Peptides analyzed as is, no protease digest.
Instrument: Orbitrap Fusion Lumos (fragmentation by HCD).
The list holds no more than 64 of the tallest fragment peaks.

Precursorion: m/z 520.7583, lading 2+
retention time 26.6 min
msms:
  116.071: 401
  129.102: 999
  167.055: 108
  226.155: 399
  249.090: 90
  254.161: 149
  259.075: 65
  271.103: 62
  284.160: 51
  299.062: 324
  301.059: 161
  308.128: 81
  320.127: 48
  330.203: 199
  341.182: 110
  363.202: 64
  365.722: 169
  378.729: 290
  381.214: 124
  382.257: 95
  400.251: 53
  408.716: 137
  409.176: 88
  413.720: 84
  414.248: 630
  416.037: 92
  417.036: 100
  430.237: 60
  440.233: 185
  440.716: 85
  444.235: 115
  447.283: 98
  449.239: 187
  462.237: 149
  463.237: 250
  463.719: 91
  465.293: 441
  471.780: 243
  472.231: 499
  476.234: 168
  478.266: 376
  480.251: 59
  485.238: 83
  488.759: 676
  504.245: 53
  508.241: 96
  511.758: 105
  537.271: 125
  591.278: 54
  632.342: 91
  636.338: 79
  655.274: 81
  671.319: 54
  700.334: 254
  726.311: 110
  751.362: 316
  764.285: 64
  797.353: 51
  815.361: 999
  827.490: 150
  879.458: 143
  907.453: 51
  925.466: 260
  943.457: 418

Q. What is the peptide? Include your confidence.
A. PKDYKTM(ox)AA
Probability correct: 0.99

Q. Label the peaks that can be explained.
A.
- y7+, 815.361
- p-CH4SO++, 488.759
- y8++, 472.231
- y8+, 943.457
- b2+, 226.155
- y7-CH4SO+, 751.362
- y6+, 700.334
- y8-CH4SO++, 440.233
- b8++, 476.234
- y8-CH4SO+, 879.458
- y5+, 537.271
- b3+, 341.182
- p-H2O++, 511.758
- int(DYKT), 508.241
- y8-NH3++, 463.719
- b5+, 632.342
- y4+, 409.176
- b7++, 440.716
- y3+, 308.128
- y6-CH4SO+, 636.338
- b4+, 504.245
- y7-H2O+, 797.353
- int(TM(ox)A), 320.127

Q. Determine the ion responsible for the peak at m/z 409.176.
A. m/z 409.176 = y4+; the last 4 residues (TMAA), charge 1+.

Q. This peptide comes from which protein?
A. cAMP-dependent protein kinase type I-alpha regulatory subunit (PRKAR1A, P10644), residues 119 to 127.